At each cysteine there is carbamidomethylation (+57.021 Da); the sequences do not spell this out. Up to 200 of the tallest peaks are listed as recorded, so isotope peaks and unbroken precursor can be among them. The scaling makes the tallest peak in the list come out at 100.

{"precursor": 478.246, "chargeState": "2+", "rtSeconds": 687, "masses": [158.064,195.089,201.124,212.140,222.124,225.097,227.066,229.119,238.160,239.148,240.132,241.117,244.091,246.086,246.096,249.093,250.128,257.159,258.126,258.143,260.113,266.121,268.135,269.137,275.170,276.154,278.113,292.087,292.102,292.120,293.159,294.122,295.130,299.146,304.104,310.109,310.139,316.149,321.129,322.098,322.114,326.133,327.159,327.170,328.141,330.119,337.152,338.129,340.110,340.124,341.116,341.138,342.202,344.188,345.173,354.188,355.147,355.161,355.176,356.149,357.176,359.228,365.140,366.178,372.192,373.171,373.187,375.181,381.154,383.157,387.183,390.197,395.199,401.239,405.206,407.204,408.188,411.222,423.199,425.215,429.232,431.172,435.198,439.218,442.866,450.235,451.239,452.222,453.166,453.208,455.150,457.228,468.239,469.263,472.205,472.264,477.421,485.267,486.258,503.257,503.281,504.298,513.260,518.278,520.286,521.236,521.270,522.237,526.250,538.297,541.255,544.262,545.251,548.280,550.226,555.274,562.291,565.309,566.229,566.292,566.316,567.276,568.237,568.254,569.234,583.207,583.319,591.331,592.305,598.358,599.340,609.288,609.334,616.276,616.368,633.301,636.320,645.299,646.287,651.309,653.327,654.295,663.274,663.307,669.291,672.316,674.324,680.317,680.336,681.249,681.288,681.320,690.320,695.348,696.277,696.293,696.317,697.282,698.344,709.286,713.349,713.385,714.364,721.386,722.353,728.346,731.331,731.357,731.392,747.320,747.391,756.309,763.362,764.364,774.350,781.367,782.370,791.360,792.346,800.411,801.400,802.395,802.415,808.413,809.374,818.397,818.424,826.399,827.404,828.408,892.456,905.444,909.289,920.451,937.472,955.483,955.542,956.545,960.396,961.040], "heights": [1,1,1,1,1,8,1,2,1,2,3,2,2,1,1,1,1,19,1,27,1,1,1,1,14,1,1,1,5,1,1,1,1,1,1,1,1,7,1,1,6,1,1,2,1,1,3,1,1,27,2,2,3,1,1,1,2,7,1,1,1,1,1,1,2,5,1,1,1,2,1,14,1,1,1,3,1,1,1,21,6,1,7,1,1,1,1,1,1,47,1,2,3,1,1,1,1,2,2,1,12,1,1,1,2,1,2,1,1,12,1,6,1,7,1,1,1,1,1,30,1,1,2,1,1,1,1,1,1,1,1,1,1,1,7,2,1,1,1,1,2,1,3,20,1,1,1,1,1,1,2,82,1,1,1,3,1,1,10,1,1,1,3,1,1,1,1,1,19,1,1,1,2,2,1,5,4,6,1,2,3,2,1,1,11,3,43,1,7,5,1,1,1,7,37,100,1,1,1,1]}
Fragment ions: 201.124 internal-DI-CO, 225.097 b(2), 229.119 internal-DI, 244.091 internal-DQ, 257.159 y(2)-H2O, 258.143 y(2)-NH3, 275.170 y(2), 316.149 internal-SDI, 322.114 b(3)-H2O, 340.124 b(3), 342.202 internal-DII, 357.176 internal-IDQ, 373.171 y(3)-NH3, 390.197 y(3), 425.215 a(4), 429.232 internal-SDII, 435.198 b(4)-H2O, 453.208 b(4), 457.228 internal-DIID, 485.267 y(4)-H2O, 486.258 y(4)-NH3, 503.281 y(4), 538.297 a(5), 548.280 b(5)-H2O, 566.292 b(5), 598.358 y(5)-H2O, 599.340 y(5)-NH3, 616.368 y(5), 653.327 a(6), 663.307 b(6)-H2O, 681.320 b(6), 713.385 y(6)-H2O, 714.364 y(6)-NH3, 731.392 y(6), 791.360 b(7)-H2O, 792.346 b(7)-NH3, 800.411 y(7)-H2O, 801.400 y(7)-NH3, 809.374 b(7), 818.424 y(7), 955.483 precursor
Possible identities:
1. HSDIIDQK - almost certain, 99%
Chemical formula: C40H66N12O15
Intensity explained: 71%
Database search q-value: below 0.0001
Protein: 2-oxoglutarate dehydrogenase E1 component (sucA, A0A0H3C4B5)
Position in protein: 669-676
Species: Caulobacter vibrioides
Precursor neutral mass: 954.477 Da
Order taken from the database: none

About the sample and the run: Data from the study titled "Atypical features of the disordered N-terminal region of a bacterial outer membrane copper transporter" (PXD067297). Taxon: Caulobacter vibrioides NA1000. Experimental condition: strain: NA1000; medium: PYE. Digested with trypsin. Instrument of acquisition: timsTOF Pro.